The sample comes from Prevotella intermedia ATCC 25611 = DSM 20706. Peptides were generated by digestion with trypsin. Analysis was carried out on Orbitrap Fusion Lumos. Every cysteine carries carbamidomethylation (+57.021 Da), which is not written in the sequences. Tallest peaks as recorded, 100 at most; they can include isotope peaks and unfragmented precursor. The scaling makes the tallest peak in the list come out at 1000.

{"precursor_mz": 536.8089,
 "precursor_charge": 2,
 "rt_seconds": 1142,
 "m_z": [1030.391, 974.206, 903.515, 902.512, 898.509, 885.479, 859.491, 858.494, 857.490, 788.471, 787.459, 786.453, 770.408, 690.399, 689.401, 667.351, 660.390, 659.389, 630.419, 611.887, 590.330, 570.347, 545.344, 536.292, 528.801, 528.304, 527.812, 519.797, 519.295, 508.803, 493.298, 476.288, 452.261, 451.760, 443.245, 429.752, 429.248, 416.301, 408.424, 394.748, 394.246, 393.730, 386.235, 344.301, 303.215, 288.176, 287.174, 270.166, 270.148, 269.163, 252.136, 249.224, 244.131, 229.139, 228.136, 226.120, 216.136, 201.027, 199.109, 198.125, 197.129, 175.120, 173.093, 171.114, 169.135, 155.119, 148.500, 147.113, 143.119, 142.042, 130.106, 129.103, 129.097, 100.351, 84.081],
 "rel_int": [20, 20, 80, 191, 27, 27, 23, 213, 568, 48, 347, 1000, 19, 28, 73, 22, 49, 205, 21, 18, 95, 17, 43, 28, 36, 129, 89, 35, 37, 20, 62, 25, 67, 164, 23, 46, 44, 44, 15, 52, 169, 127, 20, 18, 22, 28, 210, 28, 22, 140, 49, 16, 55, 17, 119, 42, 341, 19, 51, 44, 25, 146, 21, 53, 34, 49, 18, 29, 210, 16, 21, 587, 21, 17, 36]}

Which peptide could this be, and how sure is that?
SKAPVNTVTR
Probability correct: 99%

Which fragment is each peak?
84.08 [imm K-NH3], 169.14 [internal PV-CO], 175.12 [y1], 197.13 [internal PV], 198.13 [b2-H2O], 199.11 [b2-NH3], 216.14 [b2], 269.16 [b3-H2O], 270.15 [b3-NH3], 270.17 [b3-H2O isotope], 287.17 [b3], 288.18 [b3 isotope], 393.73 [y7²⁺], 429.25 [y8²⁺], 429.75 [y8²⁺ isotope], 476.29 [y4], 493.30 [y9²⁺], 527.81 [prec-H2O²⁺], 528.30 [prec-NH3²⁺], 528.80 [prec-NH3²⁺ isotope], 590.33 [y5], 689.40 [y6], 690.40 [y6 isotope], 786.45 [y7], 787.46 [y7 isotope], 857.49 [y8], 858.49 [y8 isotope], 859.49 [y8 2nd isotope], 898.51 [b9]
Probable second peptide in the scan: GIDKNEIKR (2+), giving 171.11 [b2], 303.22 [y2], 416.30 [y3], 545.34 [y4], 659.39 [y5], 770.41 [b7], 902.51 [y7]